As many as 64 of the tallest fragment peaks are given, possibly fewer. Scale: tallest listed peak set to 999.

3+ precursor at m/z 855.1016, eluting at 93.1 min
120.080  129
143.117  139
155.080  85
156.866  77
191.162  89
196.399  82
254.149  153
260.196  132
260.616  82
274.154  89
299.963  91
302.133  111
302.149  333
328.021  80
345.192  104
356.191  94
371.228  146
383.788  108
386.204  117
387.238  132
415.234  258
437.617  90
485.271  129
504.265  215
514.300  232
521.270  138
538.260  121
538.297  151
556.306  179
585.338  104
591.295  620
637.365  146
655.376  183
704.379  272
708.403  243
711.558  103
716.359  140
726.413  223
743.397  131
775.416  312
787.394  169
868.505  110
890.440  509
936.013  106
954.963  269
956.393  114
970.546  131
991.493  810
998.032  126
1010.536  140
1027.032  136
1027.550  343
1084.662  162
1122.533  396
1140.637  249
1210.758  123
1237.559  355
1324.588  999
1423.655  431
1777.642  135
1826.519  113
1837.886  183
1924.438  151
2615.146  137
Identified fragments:
mz,ion
120.080,immonium F
143.117,a2
155.080,int PG
254.149,b3-H2O
260.196,y2
302.133,int VSD
302.149,int PGF
356.191,int NAVA
371.228,b4
386.204,int TVNA
415.234,int PGFI
485.271,b5
504.265,y4
514.300,int PGFIV
538.297,b6-H2O
556.306,b6
591.295,y5
637.365,b7-H2O
655.376,b7
704.379,y6
708.403,b8-H2O
726.413,b8
775.416,y7
890.440,y8
954.963,y18++
991.493,y9
1010.536,b11-NH3
1027.550,b11
1122.533,y10
1140.637,b12
1237.559,y11
1324.588,y12
1423.655,y13
1837.886,y17
Candidate peptides:
#1 GITVNAVAPGFIVSDMTDALSDELK	99%
Elemental formula: C112H183N27O39S; Precursor error: -2.2 ppm; Bonds covered: 17 of 24; From protein: 3-oxoacyl-[acyl-carrier-protein] reductase FabG (fabG, P0A0H9); Location: 176-200; Species: Staphylococcus aureus; Stretches of unproven order: G1-V4, P9-F11, D22-E23, L24-K25

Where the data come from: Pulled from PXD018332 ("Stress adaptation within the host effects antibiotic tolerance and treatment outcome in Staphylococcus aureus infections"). The origin of the sample is Staphylococcus aureus. Sample details: extract: insoluble protein fraction, trypsin digest. Proteins were proteolysed with trypsin. The experiment used Q Exactive as its mass spectrometer.